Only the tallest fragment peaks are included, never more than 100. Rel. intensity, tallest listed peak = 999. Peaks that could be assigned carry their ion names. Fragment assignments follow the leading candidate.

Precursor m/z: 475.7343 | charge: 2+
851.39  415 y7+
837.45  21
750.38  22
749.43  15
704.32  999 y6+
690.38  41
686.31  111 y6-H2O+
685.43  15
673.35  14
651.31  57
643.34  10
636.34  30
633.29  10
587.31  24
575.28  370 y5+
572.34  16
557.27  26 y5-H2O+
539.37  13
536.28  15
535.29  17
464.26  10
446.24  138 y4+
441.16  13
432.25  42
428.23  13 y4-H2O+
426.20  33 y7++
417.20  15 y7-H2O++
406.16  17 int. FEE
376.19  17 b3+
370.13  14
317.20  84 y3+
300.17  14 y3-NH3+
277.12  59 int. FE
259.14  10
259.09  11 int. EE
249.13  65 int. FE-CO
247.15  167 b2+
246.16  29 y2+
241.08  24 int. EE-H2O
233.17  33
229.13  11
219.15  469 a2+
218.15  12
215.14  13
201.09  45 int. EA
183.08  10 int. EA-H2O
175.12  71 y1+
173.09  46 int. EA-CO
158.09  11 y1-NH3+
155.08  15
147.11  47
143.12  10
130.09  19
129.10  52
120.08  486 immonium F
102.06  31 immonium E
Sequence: VFEEEAAR
Assignment confidence: 0.99
PTMs: none; Chemical formula: C41H63N11O15; Monoisotopic mass: 949.4505 Da; Mass error: +3.7 ppm; Intensity explained: 86%; Cleavages seen: 7 of 7; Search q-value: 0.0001; Protein match: GMP synthase [glutamine-hydrolyzing] (guaA, A0A1M6IVY8); Location: 310-317; Measured neutral mass: 949.454 Da

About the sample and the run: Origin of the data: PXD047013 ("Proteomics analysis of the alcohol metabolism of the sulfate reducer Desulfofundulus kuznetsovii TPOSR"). Derived from Desulfofundulus sp. TPOSR. The sample: strain: TPOSR (DSM 110707); genome: GCF_011393055.1; material: cells; treatment: lactate (20 mM) as electron donor; time: mid-exponential phase. Protease for the digest: trypsin. Precursors were fragmented using HCD; instrument: Orbitrap Exploris 480.